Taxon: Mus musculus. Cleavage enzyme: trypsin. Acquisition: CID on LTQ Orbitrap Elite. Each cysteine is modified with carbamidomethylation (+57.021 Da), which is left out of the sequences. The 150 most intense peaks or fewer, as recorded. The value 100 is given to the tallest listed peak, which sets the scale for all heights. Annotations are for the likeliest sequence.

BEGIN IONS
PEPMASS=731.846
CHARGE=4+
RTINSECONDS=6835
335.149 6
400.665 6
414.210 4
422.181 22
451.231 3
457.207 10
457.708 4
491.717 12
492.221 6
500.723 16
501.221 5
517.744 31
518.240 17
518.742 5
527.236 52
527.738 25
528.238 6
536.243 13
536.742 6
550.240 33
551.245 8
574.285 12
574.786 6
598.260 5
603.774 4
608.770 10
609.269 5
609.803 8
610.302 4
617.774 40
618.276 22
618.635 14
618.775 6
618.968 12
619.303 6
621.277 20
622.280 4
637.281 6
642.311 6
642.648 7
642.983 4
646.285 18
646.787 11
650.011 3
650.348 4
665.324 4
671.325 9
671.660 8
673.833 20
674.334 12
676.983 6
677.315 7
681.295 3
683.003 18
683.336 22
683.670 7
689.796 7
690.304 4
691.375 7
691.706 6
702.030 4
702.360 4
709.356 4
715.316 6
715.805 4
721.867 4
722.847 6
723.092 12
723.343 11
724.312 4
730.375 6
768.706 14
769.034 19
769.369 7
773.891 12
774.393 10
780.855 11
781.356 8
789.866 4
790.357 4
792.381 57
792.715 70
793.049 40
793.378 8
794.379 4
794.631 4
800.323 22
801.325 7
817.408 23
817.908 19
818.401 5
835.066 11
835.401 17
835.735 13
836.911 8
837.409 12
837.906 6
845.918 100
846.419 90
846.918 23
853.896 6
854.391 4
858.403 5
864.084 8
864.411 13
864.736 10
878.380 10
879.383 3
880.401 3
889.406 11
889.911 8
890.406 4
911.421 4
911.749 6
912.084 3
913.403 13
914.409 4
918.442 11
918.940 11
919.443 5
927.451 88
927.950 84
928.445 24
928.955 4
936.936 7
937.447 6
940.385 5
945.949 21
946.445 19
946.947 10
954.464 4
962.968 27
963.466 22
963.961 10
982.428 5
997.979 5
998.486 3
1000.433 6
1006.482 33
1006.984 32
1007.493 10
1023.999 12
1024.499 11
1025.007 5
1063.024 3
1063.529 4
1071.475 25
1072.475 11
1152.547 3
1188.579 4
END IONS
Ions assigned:
mz,ion
335.149,y2
422.181,y3
550.240,y4
621.277,y5
878.380,y7
517.744,y8²⁺
574.285,y9²⁺
609.803,y10²⁺
673.833,y11²⁺
773.891,y13²⁺
817.408,y14²⁺
845.918,y15²⁺
927.451,y16²⁺
618.635,y16³⁺
962.968,y17²⁺
642.311,y17³⁺
1006.482,y18²⁺
671.325,y18³⁺
1063.024,y19²⁺
451.231,b4
598.260,b5
800.323,b7
400.665,b7²⁺
913.403,b8
457.207,b8²⁺
1000.433,b9
500.723,b9²⁺
1071.475,b10
536.243,b10²⁺
617.774,b11²⁺
646.285,b12²⁺
689.796,b13²⁺
889.406,b17²⁺
945.949,b18²⁺
1023.999,b19²⁺
683.003,b19³⁺
1152.547,b21²⁺
768.706,b21³⁺
792.381,b22³⁺
835.066,b23³⁺
864.084,b24³⁺
665.324,y11-NH3²⁺
721.867,y12-NH3²⁺
836.911,y15-H2O²⁺
837.409,y15-NH3²⁺
918.442,y16-H2O²⁺
997.979,y18-NH3²⁺
982.428,b9-H2O
491.717,b9-H2O²⁺
527.236,b10-H2O²⁺
608.770,b11-H2O²⁺
637.281,b12-H2O²⁺
724.312,b14-H2O²⁺
780.855,b15-H2O²⁺
880.401,b17-H2O²⁺
936.936,b18-H2O²⁺
414.210,int REQ
457.708,b8²⁺ isotope
492.221,b9-H2O²⁺ isotope
501.221,b9²⁺ isotope
518.240,y8²⁺ isotope
518.742,y8²⁺ 2nd isotope
527.738,b10-H2O²⁺ isotope
528.238,b10-H2O²⁺ 2nd isotope
536.742,b10²⁺ isotope
551.245,y4 isotope
574.786,y9²⁺ isotope
609.269,b11-H2O²⁺ isotope
610.302,y10²⁺ isotope
618.276,b11²⁺ isotope
618.775,b11²⁺ 2nd isotope
618.968,y16³⁺ isotope
619.303,y16³⁺ 2nd isotope
622.280,y5 isotope
642.648,y17³⁺ isotope
642.983,y17³⁺ 2nd isotope
646.787,b12²⁺ isotope
671.660,y18³⁺ isotope
674.334,y11²⁺ isotope
683.336,b19³⁺ isotope
683.670,b19³⁺ 2nd isotope
769.034,b21³⁺ isotope
769.369,b21³⁺ 2nd isotope
774.393,y13²⁺ isotope
781.356,b15-H2O²⁺ isotope
792.715,b22³⁺ isotope
793.049,b22³⁺ 2nd isotope
793.378,b22³⁺ 3rd isotope
801.325,b7 isotope
817.908,y14²⁺ isotope
835.401,b23³⁺ isotope
835.735,b23³⁺ 2nd isotope
837.906,y15-NH3²⁺ isotope
846.419,y15²⁺ isotope
846.918,y15²⁺ 2nd isotope
864.411,b24³⁺ isotope
879.383,y7 isotope
889.911,b17²⁺ isotope
890.406,b17²⁺ 2nd isotope
914.409,b8 isotope
918.940,y16-H2O²⁺ isotope
919.443,y16-H2O²⁺ 2nd isotope
927.950,y16²⁺ isotope
928.445,y16²⁺ 2nd isotope
928.955,y16²⁺ 3rd isotope
946.445,b18²⁺ isotope
946.947,b18²⁺ 2nd isotope
963.466,y17²⁺ isotope
963.961,y17²⁺ 2nd isotope
998.486,y18-NH3²⁺ isotope
1006.984,y18²⁺ isotope
1007.493,y18²⁺ 2nd isotope
1024.499,b19²⁺ isotope
1025.007,b19²⁺ 2nd isotope
1063.529,y19²⁺ isotope
1072.475,b10 isotope
Best hit: HEALM[Oxidation]SDLSAYGSSIQALREQAQSCR, probability 99%
PTMs: oxidation on M5
Calculated mass: 2923.3553 Da
Explained intensity: 91%
Cleavages seen: 18 of 25
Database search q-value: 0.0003
From protein: Spectrin alpha chain, non-erythrocytic 1 (Sptan1, P16546)
Residues whose order the peaks leave open: H1-L4, S6-D7, S14-I15, E20-Q21, C25-R26